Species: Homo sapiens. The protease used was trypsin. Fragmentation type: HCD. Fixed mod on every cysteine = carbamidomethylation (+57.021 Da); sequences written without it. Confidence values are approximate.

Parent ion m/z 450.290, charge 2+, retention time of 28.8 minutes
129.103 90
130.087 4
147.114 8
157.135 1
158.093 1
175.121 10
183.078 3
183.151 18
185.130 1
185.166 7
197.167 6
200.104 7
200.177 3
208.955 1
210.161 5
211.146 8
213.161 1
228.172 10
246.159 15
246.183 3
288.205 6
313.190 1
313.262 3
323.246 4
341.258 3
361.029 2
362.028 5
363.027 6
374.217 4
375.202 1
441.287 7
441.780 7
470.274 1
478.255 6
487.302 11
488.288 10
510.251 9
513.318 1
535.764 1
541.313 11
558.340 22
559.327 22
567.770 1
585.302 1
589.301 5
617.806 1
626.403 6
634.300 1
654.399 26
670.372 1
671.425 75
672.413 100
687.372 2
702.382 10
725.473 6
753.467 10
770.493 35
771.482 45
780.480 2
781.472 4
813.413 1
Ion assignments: {"y(1)-NH3": 158.093, "y(1)": 175.121, "a(2)": 200.177, "b(2)-H2O": 210.161, "b(2)-NH3": 211.146, "b(2)": 228.172, "y(2)": 246.159, "a(3)": 313.262, "b(3)-H2O": 323.246, "b(3)": 341.258, "y(3)": 375.202, "p-H2O²⁺": 441.287, "p-NH3²⁺": 441.780, "y(4)-H2O": 470.274, "y(4)": 488.288, "y(5)": 559.327, "y(6)": 672.413, "y(7)": 771.482}
Interpretation: KVLALQ[Deamidated]AR [0.99]
Mods: deamidation on Q6 | Molecular formula: C40H74N12O11 | Calculated monoisotopic mass: 898.5600 Da | Matched intensity: 38% | Backbone bonds with an ion: 7 of 7 | Protein match: SRSF protein kinase 1 (SRPK1, Q96SB4) | Species: Homo sapiens